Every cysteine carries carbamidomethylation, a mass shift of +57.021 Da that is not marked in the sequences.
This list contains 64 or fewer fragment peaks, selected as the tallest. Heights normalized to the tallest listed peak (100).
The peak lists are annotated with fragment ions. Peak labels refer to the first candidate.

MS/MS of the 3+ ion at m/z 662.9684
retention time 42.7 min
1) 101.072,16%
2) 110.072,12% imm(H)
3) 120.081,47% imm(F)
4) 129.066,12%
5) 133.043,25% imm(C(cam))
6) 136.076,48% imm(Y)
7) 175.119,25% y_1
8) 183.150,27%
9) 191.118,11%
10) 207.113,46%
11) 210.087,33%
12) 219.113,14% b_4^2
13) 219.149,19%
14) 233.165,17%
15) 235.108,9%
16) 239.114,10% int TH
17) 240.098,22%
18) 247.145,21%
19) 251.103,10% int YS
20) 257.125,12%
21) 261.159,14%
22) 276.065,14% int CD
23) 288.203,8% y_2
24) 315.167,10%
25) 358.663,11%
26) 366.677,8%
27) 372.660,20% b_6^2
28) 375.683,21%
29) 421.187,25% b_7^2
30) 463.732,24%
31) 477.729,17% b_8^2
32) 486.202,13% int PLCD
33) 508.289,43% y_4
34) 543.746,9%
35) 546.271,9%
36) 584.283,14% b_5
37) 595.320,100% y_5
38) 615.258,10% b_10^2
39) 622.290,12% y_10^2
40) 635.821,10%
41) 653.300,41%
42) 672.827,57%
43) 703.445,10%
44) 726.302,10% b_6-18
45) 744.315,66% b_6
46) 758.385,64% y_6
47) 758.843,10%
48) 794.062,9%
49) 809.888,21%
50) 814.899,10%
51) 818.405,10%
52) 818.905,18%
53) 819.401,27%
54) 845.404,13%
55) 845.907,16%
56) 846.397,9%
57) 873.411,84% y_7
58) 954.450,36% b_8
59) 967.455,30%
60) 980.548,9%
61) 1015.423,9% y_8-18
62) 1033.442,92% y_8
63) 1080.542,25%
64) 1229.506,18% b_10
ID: TPTHFCPLCDYSGYLR
Confidence in the match: 0.99
Monoisotopic mass: 1985.8764 Da; Precursor error: +3.5 ppm; Explained intensity: 56%; Taxon: Homo sapiens; Observed mass: 1985.883 Da

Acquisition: Source species: Homo sapiens. Sample conditions: strain: U2OS; material: cells; method: Q Exactive HF; fraction: F5. Protein cleavage by trypsin. Fragmentation | HCD.